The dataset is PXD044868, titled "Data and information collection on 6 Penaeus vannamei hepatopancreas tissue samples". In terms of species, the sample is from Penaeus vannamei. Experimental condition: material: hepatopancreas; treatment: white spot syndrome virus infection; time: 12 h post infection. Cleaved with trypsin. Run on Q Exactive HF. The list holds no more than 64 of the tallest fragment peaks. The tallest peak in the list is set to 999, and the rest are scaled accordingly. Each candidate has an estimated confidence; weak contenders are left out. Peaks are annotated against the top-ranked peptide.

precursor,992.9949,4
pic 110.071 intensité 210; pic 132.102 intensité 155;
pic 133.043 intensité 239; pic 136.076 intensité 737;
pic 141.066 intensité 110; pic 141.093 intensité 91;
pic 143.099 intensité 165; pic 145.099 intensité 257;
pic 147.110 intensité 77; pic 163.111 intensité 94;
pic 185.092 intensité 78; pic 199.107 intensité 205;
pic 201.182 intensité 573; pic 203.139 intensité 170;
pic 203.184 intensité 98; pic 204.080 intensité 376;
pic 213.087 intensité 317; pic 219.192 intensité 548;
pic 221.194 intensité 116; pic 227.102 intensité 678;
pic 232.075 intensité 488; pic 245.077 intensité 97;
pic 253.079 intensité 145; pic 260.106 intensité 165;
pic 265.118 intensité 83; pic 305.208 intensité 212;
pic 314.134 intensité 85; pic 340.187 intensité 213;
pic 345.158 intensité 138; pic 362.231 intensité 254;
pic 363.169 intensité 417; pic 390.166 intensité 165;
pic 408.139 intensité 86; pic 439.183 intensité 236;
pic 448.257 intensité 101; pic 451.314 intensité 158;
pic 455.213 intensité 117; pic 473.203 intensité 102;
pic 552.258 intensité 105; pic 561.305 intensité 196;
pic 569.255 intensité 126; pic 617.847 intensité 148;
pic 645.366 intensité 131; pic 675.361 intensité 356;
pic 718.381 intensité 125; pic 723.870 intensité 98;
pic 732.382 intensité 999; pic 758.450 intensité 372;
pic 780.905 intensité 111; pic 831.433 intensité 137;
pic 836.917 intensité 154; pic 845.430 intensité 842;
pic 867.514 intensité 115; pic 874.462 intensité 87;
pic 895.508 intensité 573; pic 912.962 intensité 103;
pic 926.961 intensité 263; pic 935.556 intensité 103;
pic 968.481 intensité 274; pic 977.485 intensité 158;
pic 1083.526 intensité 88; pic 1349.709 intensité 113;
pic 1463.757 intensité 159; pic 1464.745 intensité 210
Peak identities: y1 = 132.102, y2 = 203.139, y3 = 363.169, y9 = 1464.745, b1 = 362.231, b3 = 645.366, b4 = 758.450, b5 = 895.508, b5²⁺ = 448.257, b7²⁺ = 561.305, b8²⁺ = 617.847, b9 = 1349.709, b9²⁺ = 675.361, b10 = 1463.757, b10²⁺ = 732.382, b11²⁺ = 780.905, b12²⁺ = 845.430, b13²⁺ = 926.961, b14²⁺ = 977.485, b16²⁺ = 1083.526, y3-H2O = 345.158, b10-NH3²⁺ = 723.870, b12-NH3²⁺ = 836.917, b14-H2O²⁺ = 968.481, a5 = 867.514, int. PD-CO = 185.092, int. TP = 199.107, int. C[Carbamidomethyl]A-CO = 204.080, int. PD = 213.087, int. PE = 227.102, int. C[Carbamidomethyl]A = 232.075, int. DE = 245.077, int. VC[Carbamidomethyl] = 260.106, int. YT = 265.118, int. TPD = 314.134, int. PEI = 340.187, int. PEY = 390.166, int. YDE = 408.139, int. PDPE = 439.183, int. PEID = 455.213, int. PEIDN = 569.255, int. YK[iTRAQ8plex]YD = 874.462, imm H = 110.071, imm C(cam) = 133.043, imm Y = 136.076
Best candidate: [iTRAQ8plex]-GPWIHPEIDNPEYTPDPEIYK[iTRAQ8plex]YDEVC[Carbamidomethyl]AL
Probability correct: 0.99
Mods: an iTRAQ 8-plex tag on the N-terminus, an iTRAQ 8-plex tag on K21 and carbamidomethylation on C26; Calculated monoisotopic mass: 3967.9440 Da; Mass error: +1.6 ppm; Backbone bonds with an ion: 17 of 27; Observed mass: 3967.950 Da; Cleavage: one end was not made by the enzyme